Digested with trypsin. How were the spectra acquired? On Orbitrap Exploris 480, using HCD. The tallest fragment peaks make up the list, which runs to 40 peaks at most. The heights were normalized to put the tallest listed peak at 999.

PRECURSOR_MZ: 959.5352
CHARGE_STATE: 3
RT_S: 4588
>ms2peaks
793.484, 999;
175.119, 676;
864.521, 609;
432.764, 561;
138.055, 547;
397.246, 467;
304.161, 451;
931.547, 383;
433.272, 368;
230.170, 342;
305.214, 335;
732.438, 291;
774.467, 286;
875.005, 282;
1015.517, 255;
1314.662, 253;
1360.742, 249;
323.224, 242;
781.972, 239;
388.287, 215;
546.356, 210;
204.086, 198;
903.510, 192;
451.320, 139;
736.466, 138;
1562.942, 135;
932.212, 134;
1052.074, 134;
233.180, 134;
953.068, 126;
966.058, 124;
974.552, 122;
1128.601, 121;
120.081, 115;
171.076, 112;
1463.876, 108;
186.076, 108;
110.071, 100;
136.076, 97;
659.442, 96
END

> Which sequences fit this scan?
[TMTpro]-QILDEAGK[TMTpro]VGELC[Trioxidation]AGK[TMTpro]ER
Confidence in the match: fairly confident

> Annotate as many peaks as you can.
175.12 y1; 304.16 y2; 305.21 whole tag; 397.25 y4++; 432.76 y5++; 433.27 b1; 546.36 b2; 659.44 b3; 732.44 b8++; 736.47 y3; 774.47 b4; 781.97 b9++; 793.48 y4; 864.52 y5; 875.01 b11++; 903.51 b5; 931.55 b12++; 974.55 b6; 1015.52 y6; 1052.07 y14++; 1128.60 y7; 1314.66 y9; 1463.88 b8; 1562.94 b9

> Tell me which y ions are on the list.
y1, y2, y3, y4, y5, y6, y7, y9 and y14.

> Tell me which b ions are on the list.
b1, b2, b3, b4, b5, b6, b8, b9, b11 and b12.